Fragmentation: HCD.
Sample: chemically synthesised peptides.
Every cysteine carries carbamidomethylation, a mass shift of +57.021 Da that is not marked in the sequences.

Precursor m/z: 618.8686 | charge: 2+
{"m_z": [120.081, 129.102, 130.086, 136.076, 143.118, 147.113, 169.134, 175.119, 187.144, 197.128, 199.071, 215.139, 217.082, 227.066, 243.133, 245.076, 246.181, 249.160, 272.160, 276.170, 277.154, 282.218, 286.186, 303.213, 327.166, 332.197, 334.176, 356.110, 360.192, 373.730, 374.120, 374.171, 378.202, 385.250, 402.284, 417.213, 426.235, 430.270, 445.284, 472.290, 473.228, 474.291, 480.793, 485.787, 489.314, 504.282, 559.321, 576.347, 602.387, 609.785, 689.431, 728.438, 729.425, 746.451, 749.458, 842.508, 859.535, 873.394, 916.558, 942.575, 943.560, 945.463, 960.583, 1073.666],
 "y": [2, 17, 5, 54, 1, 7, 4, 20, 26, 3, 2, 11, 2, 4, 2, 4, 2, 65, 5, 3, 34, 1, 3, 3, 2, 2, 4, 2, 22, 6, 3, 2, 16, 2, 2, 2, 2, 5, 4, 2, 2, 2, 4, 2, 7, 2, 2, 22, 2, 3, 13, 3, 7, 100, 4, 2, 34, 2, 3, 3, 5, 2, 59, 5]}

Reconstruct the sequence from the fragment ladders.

The 2+ precursor at m/z 618.8686 corresponds to a neutral mass of 1235.723 Da.

The y-ion series, read from the C-terminus, with a start of 19.018 (water plus a proton):
y1 175.119: +156.101 = R
y2 303.213: +128.094 = K
y3 402.284: +99.071 = V
y4 489.314: +87.030 = S
y5 576.347: +87.033 = S
y6 689.431: +113.084 = L/I
y7 746.451: +57.020 = G
y8 859.535: +113.084 = L/I
y9 960.583: +101.048 = T
y10 1073.666: +113.083 = L/I
MH+ minus the last y ion: 163.06 = Y

b ladder from the N-terminus, baseline proton = 1.007:
b2 277.154: +276.147 = a mass that would fit L/I + Y
b3 378.202: +101.048 = T

Calculated mass 1235.724 Da; matched peptide YLTIGLSSVKR. The mass differences alone cannot distinguish L from I.

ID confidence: almost certain, 99%
Annotation: 175.119 [y1] | 303.213 [y2] | 402.284 [y3] | 489.314 [y4] | 576.347 [y5] | 689.431 [y6] | 746.451 [y7] | 373.730 [y7^2] | 859.535 [y8] | 430.270 [y8^2] | 960.583 [y9] | 480.793 [y9^2] | 1073.666 [y10] | 277.154 [b2] | 378.202 [b3] | 286.186 [y2-17] | 472.290 [y4-17] | 559.321 [y5-17] | 728.438 [y7-18] | 729.425 [y7-17] | 842.508 [y8-17] | 942.575 [y9-18] | 943.560 [y9-17] | 360.192 [b3-18] | 249.160 [a2] | 187.144 [LT-28 internal] | 197.128 [LT-18 internal] | 215.139 [LT internal] | 272.160 [TIG internal] | 136.076 [immonium Y]